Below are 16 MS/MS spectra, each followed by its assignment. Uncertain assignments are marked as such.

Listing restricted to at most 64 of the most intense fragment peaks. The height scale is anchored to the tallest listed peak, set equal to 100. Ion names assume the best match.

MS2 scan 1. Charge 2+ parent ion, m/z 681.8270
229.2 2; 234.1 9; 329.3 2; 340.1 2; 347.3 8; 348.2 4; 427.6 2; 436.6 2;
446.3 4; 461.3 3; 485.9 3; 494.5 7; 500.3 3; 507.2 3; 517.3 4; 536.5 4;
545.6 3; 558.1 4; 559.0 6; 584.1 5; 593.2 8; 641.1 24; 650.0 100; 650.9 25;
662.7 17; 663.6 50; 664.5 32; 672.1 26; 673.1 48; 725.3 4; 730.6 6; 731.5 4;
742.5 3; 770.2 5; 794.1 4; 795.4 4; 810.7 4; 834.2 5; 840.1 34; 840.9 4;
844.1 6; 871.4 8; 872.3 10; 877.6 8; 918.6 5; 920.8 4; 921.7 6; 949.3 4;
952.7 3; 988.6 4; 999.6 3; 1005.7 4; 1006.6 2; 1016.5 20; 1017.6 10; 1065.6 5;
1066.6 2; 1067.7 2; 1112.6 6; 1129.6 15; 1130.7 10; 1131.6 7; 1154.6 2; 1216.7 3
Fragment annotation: y2 at 234.1 | y3-H2O at 329.3 | y3 at 347.3 | y4 at 446.3 | parent-H2O++ at 673.1 | y6 at 730.6 | y6 iso1 at 731.5 | b6 at 770.2 | y7 at 877.6 | y8 at 1005.7 | y8 iso1 at 1006.6 | b8 at 1016.5 | b8 iso1 at 1017.6 | b9-NH3 at 1112.6 | b9 at 1129.6 | b9 iso1 at 1130.7 | b10 at 1216.7
Call: [Formyl]-NSQQM[Oxidation]HFVISK - 60%; alternatively NS[Formyl]QQM[Oxidation]HFVISK - 25%; alternatively another sequence or form - 15%

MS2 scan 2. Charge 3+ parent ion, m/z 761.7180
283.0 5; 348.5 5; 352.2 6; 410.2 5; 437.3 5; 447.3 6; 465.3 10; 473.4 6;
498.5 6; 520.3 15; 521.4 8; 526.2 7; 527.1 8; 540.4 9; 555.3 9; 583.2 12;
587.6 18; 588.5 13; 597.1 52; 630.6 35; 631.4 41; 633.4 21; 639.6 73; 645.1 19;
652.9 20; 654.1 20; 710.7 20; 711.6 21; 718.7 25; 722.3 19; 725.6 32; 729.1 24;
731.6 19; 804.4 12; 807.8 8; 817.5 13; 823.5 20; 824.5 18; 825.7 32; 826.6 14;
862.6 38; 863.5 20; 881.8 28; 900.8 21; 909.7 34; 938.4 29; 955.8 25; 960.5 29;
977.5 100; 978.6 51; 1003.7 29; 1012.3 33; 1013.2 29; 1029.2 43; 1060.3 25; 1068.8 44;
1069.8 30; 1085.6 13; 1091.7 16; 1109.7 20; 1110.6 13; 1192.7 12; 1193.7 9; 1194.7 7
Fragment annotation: no assignments
Call: unidentified

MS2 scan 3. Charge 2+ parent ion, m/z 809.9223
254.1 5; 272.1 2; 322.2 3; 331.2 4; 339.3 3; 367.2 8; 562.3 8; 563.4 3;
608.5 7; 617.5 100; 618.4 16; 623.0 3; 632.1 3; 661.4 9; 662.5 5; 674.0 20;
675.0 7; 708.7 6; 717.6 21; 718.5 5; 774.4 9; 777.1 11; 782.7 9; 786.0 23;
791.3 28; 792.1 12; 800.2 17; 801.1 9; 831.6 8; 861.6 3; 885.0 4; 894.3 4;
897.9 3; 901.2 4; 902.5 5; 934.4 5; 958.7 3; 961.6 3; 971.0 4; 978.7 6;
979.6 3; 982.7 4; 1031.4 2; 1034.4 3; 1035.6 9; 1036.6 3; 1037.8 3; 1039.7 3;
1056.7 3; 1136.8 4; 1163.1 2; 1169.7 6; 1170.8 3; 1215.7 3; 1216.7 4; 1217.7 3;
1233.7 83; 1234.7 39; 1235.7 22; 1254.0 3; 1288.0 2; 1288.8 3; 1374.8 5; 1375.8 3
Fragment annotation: b3-H2O at 254.1 | b3 at 272.1 | y3 at 331.2 | b4-H2O at 367.2 | y5 at 562.3 | y5 iso1 at 563.4 | y12++ at 617.5 | y6 at 661.4 | y6 iso1 at 662.5 | y13++ at 674.0 | y14++ at 717.6 | y7 at 774.4 | parent-H2O++ at 800.2 | y8 at 831.6 | y9-NH3 at 961.6 | y10 at 1035.6 | y10 iso1 at 1036.6 | b11 at 1056.7 | y12-H2O at 1215.7 | b12 at 1216.7 | b12 iso1 at 1217.7 | y12 at 1233.7 | y12 iso1 at 1234.7 | b14 at 1374.8 | b14 iso1 at 1375.8
Call: ALSLPTGM[Oxidation]GIVC[Carbamidomethyl]ASPK with an M+1 precursor - 99%

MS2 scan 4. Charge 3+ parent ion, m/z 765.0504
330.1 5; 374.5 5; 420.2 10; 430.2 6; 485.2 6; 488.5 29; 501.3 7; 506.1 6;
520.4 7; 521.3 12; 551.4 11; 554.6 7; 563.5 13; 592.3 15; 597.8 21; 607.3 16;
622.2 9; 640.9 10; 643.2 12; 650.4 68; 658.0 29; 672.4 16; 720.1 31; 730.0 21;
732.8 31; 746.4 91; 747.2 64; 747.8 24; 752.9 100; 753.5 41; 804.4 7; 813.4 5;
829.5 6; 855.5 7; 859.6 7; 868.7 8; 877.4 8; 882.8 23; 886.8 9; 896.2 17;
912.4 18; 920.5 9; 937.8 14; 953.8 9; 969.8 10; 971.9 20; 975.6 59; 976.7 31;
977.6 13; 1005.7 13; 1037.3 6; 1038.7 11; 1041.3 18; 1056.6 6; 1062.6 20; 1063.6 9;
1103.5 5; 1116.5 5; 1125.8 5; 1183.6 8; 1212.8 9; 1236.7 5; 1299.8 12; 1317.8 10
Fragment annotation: y4 at 420.2 | y10++ at 488.5 | y5 at 521.3 | b12-H2O++ at 563.5 | y6 at 592.3 | b14-H2O++ at 650.4 | y7 at 720.1 | y16-H2O++ at 753.5 | y18++ at 855.5 | b9 at 882.8 | b19++ at 886.8 | y19++ at 912.4 | y20-H2O++ at 953.8 | b10 at 969.8 | y10 at 975.6 | y10 iso1 at 976.7 | b11-H2O at 1038.7 | b11 at 1056.6 | y11 at 1062.6 | y11 iso1 at 1063.6 | y23++ at 1103.5 | b12-H2O at 1125.8 | b13-H2O at 1212.8 | y13 at 1236.7 | b14-H2O at 1299.8 | b14 at 1317.8
Call: SPIATLDALSSSSSPSAQATSSAR with an M+1 precursor - 99%

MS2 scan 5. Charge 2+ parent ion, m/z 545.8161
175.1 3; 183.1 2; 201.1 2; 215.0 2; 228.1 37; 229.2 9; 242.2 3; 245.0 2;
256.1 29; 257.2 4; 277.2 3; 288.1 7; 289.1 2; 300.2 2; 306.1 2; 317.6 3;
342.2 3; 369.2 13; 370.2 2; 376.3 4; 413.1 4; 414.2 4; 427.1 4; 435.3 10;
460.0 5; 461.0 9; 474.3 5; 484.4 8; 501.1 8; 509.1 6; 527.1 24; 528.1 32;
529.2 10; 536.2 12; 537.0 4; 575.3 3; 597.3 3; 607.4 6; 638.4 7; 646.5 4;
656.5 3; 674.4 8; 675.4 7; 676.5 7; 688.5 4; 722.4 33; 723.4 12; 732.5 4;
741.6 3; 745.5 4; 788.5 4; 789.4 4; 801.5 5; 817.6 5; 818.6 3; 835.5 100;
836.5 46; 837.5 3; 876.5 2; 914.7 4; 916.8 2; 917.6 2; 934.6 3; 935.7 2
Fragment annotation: y1 at 175.1 | a2 at 228.1 | b2 at 256.1 | y2 at 288.1 | b3 at 369.2 | b3 iso1 at 370.2 | y3 at 435.3 | b4 at 484.4 | y5 at 607.4 | b6-H2O at 638.4 | b6 at 656.5 | y6 at 722.4 | y6 iso1 at 723.4 | y7 at 835.5 | y7 iso1 at 836.5 | y8 at 934.6 | y8 iso1 at 935.7
Call: [Carbamidomethyl]-VVLDTAFLR - 45%; alternatively [Carbamidomethyl]-VVLDTAFIR - 45%; alternatively another sequence or form - 10%

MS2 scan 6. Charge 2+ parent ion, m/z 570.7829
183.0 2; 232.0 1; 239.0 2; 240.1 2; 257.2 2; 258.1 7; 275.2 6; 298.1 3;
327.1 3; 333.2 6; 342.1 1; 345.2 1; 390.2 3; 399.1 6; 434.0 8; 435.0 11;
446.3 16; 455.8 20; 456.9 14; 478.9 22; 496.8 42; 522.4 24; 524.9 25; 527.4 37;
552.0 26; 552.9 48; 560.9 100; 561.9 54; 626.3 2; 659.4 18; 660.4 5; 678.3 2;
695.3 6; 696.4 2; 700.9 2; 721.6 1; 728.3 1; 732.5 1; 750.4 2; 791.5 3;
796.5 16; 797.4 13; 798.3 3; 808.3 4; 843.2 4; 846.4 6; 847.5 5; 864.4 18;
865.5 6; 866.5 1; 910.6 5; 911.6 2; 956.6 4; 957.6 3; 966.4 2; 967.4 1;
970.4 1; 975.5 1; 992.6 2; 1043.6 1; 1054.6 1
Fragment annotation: b3-H2O at 327.1 | y3 at 333.2 | y4 at 446.3 | y8++ at 478.9 | y9++ at 522.4 | y5-H2O at 527.4 | y6 at 659.4 | y6 iso1 at 660.4 | b6-NH3 at 678.3 | b6 at 695.3 | b6 iso1 at 696.4 | y7 at 796.5 | b7 at 808.3 | y8 at 956.6 | y8 iso1 at 957.6 | b9 at 966.4 | b9 iso1 at 967.4
Call: PSC[Carbamidomethyl]HNVITGR - 99%

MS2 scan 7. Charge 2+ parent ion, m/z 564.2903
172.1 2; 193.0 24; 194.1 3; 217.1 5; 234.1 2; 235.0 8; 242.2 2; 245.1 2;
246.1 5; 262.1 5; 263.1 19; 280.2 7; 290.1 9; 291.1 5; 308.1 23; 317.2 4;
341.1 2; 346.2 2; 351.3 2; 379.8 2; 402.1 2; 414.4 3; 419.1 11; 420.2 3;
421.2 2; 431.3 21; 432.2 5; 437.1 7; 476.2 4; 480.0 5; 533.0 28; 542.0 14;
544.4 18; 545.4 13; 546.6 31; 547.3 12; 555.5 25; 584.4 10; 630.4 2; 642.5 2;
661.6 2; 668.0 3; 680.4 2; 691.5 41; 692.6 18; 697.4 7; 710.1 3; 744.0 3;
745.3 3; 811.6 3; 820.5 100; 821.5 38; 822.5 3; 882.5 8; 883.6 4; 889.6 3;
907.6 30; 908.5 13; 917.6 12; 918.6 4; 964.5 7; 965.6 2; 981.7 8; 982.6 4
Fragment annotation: y2 at 246.1 | a2 at 280.2 | b2-H2O at 290.1 | b2 at 308.1 | y3 at 317.2 | y4-NH3 at 414.4 | b3-H2O at 419.1 | y4 at 431.3 | y4 iso1 at 432.2 | b3 at 437.1 | y5 at 544.4 | parent-H2O++ at 555.5 | b4 at 584.4 | y6 at 691.5 | y6 iso1 at 692.6 | b5 at 697.4 | b6 at 811.6 | y7 at 820.5 | y7 iso1 at 821.5 | b7 at 882.5 | b7 iso1 at 883.6 | y8-H2O at 889.6 | y8 at 907.6 | y8 iso1 at 908.5 | b8-NH3 at 964.5 | b8-NH3 iso1 at 965.6 | b8 at 981.7 | b8 iso1 at 982.6
Call: [Carbamidomethyl]-YSEFLNAVK - 80%; alternatively another sequence or form - 20%

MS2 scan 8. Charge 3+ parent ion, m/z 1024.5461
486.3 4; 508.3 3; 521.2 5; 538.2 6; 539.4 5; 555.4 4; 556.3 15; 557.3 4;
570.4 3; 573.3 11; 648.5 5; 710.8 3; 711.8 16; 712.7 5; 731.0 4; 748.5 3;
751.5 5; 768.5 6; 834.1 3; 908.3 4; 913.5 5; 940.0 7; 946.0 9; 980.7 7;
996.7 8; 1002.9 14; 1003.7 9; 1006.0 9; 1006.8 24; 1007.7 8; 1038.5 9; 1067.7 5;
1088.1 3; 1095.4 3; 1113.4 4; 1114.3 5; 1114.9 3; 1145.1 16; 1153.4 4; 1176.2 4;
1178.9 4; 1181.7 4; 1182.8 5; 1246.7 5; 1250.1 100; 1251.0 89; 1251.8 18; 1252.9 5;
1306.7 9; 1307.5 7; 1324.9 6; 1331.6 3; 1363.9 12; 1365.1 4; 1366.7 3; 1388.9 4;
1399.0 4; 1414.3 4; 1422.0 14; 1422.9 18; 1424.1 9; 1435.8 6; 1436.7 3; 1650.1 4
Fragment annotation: b6-NH3 at 556.3 | b6-NH3 iso1 at 557.3 | b6 at 573.3 | y13++ at 711.8 | y17++ at 946.0 | b10 at 996.7 | y18++ at 1002.9 | y19++ at 1038.5 | b11 at 1067.7 | y21++ at 1145.1 | b22++ at 1153.4 | b12 at 1182.8 | y23++ at 1250.1 | y12 at 1324.9 | y25++ at 1363.9 | y13 at 1422.0
Call: NSGSNLPINVAN[Deamidated]PEELPPSLIFHSVSLPK - 80%; alternatively NSGSNLPINVANPEELPPSLIFHSVSLPK with an M+1 precursor - 10%

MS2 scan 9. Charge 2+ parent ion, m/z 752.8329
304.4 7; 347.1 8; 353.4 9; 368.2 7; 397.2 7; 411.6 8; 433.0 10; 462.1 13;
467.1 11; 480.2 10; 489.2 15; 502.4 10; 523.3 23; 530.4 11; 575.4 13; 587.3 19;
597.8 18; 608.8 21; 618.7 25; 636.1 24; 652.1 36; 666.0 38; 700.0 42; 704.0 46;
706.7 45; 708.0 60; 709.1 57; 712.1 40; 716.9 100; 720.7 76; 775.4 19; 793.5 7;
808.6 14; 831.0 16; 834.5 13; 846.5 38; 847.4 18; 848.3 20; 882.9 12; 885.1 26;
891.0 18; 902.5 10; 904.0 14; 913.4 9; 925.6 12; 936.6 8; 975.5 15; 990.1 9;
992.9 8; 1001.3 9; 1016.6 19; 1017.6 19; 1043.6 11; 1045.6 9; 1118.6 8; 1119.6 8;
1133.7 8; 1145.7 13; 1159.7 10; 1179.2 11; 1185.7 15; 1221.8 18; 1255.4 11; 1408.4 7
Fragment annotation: y3 at 347.1 | y4 at 462.1 | y9++ at 480.2 | b4 at 489.2 | y5 at 575.4 | y7 at 775.4 | y8 at 846.5 | y8 iso1 at 847.4 | y10 at 1016.6 | b10 at 1043.6
Call: PM[Oxidation]EDGLAEAIDDGR - 90%

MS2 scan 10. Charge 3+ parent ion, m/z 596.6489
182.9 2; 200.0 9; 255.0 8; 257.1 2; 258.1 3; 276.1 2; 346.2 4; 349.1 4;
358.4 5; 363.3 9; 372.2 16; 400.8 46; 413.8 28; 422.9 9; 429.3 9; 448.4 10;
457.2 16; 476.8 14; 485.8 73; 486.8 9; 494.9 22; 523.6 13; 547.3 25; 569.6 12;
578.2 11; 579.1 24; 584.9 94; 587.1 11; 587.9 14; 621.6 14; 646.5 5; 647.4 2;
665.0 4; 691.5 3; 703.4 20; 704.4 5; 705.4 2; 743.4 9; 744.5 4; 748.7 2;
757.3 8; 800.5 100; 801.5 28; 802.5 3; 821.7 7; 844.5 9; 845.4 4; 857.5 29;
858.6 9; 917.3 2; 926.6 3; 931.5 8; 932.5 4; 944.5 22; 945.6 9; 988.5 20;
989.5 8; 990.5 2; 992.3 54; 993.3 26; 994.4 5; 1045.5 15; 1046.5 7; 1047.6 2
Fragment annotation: y2-H2O at 258.1 | y2 at 276.1 | y3-NH3 or b6++ at 372.2 | y8++ at 400.8 | b7++ at 422.9 | y9++ at 429.3 | b8-H2O++ at 457.2 | b9-H2O++ at 485.8 | b9++ at 494.9 | y11++ at 523.6 | y5 at 547.3 | b12++ at 621.6 | y6 at 646.5 | y6 iso1 at 647.4 | b13++ at 665.0 | b14-H2O++ at 691.5 | y7 at 703.4 | y7 iso1 at 704.4 | b6 at 743.4 | b6 iso1 at 744.5 | y8 at 800.5 | y8 iso1 at 801.5 | b7 at 844.5 | b7 iso1 at 845.4 | y9 at 857.5 | y9 iso1 at 858.6 | b8 at 931.5 | b8 iso1 at 932.5 | y10 at 944.5 | y10 iso1 at 945.6 | b9 at 988.5 | b9 iso1 at 989.5 | y11 at 1045.5 | y11 iso1 at 1046.5
Call: M[Oxidation]R[Methyl]INPTTSGPGVSALEK - 85%; alternatively another sequence or form - 15%

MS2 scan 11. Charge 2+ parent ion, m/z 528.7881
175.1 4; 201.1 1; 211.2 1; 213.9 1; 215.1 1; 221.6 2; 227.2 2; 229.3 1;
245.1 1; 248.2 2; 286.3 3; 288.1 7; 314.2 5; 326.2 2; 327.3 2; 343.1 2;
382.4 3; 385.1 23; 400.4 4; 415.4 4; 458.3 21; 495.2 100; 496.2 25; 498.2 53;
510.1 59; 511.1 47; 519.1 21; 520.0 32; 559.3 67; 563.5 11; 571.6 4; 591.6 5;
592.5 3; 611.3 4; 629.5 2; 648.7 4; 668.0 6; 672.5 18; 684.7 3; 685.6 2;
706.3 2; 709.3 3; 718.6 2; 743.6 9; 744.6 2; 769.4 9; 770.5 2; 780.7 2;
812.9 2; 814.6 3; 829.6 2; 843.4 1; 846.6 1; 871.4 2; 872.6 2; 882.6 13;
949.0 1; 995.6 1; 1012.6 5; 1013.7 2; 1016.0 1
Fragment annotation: y1 at 175.1 | a3 at 286.3 | y2 at 288.1 | b3 at 314.2 | b4 at 385.1 | b5 at 498.2 | parent-H2O++ at 520.0 | y5 at 559.3 | y6 at 672.5 | y7 at 743.6 | y7 iso1 at 744.6 | b8 at 769.4 | b8 iso1 at 770.5 | b9 at 882.6
Call: [Formyl]-GVEALGDVIR - 90%

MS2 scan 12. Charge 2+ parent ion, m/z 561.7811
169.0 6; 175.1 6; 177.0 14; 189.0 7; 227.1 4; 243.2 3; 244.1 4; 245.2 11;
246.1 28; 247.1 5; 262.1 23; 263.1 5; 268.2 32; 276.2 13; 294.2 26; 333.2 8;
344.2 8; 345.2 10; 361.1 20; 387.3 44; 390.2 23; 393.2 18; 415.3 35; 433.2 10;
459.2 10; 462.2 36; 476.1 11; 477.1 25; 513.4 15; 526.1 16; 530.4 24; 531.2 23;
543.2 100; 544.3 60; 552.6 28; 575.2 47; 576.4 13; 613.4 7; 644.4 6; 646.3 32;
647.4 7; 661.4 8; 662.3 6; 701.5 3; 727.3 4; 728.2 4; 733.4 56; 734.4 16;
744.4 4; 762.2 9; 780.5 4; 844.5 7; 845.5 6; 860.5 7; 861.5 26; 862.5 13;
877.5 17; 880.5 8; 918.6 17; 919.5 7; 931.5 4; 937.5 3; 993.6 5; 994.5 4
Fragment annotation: y1 at 175.1 | a1 at 177.0 | b2-H2O at 244.1 | y2 at 246.1 | b2 at 262.1 | y3 at 361.1 | b3 at 390.2 | b4-H2O at 459.2 | y4 at 462.2 | b4 at 477.1 | parent-H2O++ at 552.6 | y5 at 575.2 | y5 iso1 at 576.4 | b6-NH3 at 644.4 | y6 at 646.3 | y6 iso1 at 647.4 | b6 at 661.4 | y7 at 733.4 | y7 iso1 at 734.4 | b7-H2O at 744.4 | y8-NH3 at 844.5 | b8-NH3 at 860.5 | y8 at 861.5 | y8 iso1 at 862.5 | b8 at 877.5 | b9-NH3 at 931.5
Call: [Carbamidomethyl]-FGQSALTDAR - 85%; alternatively another sequence or form - 15%

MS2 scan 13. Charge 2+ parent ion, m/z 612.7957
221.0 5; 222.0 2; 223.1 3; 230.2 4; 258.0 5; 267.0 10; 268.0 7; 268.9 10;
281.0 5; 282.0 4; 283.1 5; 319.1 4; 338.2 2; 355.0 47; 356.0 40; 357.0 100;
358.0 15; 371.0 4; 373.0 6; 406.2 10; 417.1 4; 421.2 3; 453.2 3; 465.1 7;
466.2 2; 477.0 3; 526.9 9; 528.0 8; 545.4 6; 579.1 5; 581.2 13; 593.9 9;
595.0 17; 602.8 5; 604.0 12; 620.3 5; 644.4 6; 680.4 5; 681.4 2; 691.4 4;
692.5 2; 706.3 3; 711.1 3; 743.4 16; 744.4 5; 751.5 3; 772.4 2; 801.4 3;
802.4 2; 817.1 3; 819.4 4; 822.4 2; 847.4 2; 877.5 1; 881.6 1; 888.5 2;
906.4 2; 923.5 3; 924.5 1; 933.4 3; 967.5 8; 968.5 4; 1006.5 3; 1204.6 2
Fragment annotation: a2 at 230.2 | y2 at 338.2 | y3 at 453.2 | b5 at 545.4 | y5 at 581.2 | parent-H2O++ at 604.0 | b6 at 644.4 | y6 at 680.4 | y6 iso1 at 681.4 | y7 at 751.5 | b8 at 772.4 | y9 at 967.5 | y9 iso1 at 968.5
Call: [Carbamidomethyl]-SISEAVGADYR - 35%; alternatively AFEDAATLSSGR - 10%; alternatively another sequence or form - 55%

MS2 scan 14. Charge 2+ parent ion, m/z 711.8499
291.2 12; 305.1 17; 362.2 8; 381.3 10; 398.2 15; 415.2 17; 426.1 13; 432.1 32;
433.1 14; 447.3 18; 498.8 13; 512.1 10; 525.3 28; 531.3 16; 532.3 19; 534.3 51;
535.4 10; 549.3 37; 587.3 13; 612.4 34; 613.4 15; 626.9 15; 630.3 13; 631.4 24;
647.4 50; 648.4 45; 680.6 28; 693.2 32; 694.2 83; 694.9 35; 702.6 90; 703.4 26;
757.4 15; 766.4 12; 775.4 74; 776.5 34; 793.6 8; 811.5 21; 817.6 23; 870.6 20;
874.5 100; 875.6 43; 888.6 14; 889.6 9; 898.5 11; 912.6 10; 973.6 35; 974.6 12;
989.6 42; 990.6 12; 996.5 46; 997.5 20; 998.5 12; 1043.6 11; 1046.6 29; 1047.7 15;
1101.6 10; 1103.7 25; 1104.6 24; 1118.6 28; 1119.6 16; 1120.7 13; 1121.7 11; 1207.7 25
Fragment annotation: y3 at 305.1 | y4 at 362.2 | y5 at 525.3 | b5-H2O at 531.3 | b5 at 549.3 | y6 at 612.4 | y6 iso1 at 613.4 | parent-H2O++ at 702.6 | y7-H2O at 757.4 | y7 at 775.4 | y7 iso1 at 776.5 | b7 at 811.5 | y8 at 874.5 | y8 iso1 at 875.6 | b8 at 898.5 | y9 at 973.6 | y9 iso1 at 974.6 | b9-H2O at 1043.6 | b10 at 1118.6 | b10 iso1 at 1119.6 | y11 at 1207.7
Call: [Carbamidomethyl]-GTSFVVYSYGSAK - 45%; alternatively another sequence or form - 55%

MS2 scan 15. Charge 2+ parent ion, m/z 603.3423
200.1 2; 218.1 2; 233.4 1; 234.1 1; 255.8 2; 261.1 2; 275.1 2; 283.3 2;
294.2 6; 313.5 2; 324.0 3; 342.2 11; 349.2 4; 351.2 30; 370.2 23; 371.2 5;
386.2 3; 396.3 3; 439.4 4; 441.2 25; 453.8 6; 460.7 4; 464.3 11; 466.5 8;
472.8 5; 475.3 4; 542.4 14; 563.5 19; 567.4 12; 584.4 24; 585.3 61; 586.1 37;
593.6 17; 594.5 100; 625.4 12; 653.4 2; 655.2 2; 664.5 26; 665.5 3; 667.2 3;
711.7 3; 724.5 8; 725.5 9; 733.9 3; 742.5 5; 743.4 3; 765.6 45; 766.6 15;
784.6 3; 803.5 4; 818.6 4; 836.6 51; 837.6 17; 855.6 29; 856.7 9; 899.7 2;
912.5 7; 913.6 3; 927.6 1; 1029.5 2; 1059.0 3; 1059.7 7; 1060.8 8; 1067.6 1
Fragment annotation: y2 at 294.2 | a3 at 342.2 | y3 at 351.2 | b3 at 370.2 | b3 iso1 at 371.2 | b4 at 441.2 | y4 at 464.3 | y9-H2O++ at 466.5 | y9++ at 475.3 | b5 at 542.4 | y5 at 563.5 | parent-H2O++ at 594.5 | b6-H2O at 625.4 | y6 at 664.5 | y6 iso1 at 665.5 | b7-H2O at 724.5 | b7 at 742.5 | y7 at 765.6 | y7 iso1 at 766.6 | y8-H2O at 818.6 | y8 at 836.6 | b8 at 855.6 | b8 iso1 at 856.7 | b9 at 912.5 | b9 iso1 at 913.6 | b10 at 1059.7
Call: [Formyl]-IDIATTVLGFK - 85%; alternatively another sequence or form - 15%

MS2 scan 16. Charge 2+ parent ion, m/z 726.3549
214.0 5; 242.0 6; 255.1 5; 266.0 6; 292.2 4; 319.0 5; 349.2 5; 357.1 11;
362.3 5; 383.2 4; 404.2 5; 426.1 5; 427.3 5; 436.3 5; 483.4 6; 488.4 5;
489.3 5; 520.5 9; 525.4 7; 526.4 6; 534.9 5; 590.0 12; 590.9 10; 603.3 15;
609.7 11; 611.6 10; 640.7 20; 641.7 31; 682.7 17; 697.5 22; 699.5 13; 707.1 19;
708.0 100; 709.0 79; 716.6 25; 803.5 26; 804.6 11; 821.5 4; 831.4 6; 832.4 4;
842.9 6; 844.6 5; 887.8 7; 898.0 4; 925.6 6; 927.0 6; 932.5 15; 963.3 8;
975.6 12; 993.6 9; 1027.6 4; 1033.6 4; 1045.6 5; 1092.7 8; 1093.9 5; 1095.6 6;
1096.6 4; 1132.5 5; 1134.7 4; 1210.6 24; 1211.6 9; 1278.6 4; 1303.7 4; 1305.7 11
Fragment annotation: b2 at 242.0 | b3 at 357.1 | y4 at 489.3 | b4 at 520.5 | y5 at 603.3 | y6-NH3 at 699.5 | y6 at 716.6 | y7 at 803.5 | y7 iso1 at 804.6 | a7 at 821.5 | b7-H2O at 831.4 | b7-H2O iso1 at 832.4 | y8 at 932.5 | b8 at 963.3 | b9 at 1092.7 | y9 at 1095.6 | y9 iso1 at 1096.6 | y10 at 1210.6 | y10 iso1 at 1211.6 | b11 at 1305.7
Call: [Carbamidomethyl]-ALDYESLNENVK - 70%; alternatively another sequence or form - 30%

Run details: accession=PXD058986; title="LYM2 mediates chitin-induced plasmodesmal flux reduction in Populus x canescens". The biological source of the sample is Populus tremula x Populus alba. Leaf extract chitin magnetic-bead pull-down, SDS-PAGE, excised gel region in-gel trypsin digest, C18 stage tip; nanoLC on Acclaim PepMap RSLC, Orbitrap Velos Pro, data-dependent top15 CID in ion trap (MaxQuant peak lists). enzyme=trypsin. Acquisition was done on LTQ Orbitrap Velos. Low-resolution MS/MS; allow 0.5 m/z on fragment masses.